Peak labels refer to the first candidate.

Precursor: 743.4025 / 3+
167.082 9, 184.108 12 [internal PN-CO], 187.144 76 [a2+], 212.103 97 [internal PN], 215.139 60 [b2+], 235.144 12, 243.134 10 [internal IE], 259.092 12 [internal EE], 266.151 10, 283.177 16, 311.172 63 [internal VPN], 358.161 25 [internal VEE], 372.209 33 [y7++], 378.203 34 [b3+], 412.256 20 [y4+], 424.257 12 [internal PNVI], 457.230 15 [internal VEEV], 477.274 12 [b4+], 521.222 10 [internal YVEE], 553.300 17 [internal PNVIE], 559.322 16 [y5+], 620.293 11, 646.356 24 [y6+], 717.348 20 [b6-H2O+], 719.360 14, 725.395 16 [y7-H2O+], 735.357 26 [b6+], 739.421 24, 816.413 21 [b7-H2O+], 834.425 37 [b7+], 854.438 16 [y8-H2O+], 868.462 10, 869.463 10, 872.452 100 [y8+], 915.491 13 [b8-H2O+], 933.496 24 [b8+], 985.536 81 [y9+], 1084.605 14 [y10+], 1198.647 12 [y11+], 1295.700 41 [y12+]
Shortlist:
  TLYVEEVVPNVIEPSFGLGR[Label:13C(6)15N(4)] [near certain, 99%]
Modifications: a heavy SILAC label on R20; Calculated mass: 2227.1764 Da; Mass error: +4.2 ppm; Share of listed intensity explained: 89%; Backbone bonds with an ion: 14 of 19; Organism: Homo sapiens; Order not fixed by the main ion series: T1-L2, G17-R20

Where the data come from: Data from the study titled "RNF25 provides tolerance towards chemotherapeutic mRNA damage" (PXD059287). Species sampled: Homo sapiens. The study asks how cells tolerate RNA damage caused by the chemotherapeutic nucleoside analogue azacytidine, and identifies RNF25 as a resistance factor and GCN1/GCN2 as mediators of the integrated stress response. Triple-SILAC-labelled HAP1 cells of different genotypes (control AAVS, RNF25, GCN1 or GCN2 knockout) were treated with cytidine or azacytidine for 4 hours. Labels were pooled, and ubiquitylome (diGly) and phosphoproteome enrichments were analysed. Sample conditions: strain: HAP1; material: cells; dose: 5 µM; time: 4 hours; extract: diGly (ubiquitin remnant) peptide enrichment. Enzyme used for proteolysis: trypsin. Instrument used: Q Exactive Plus. Fragmentation used: HCD.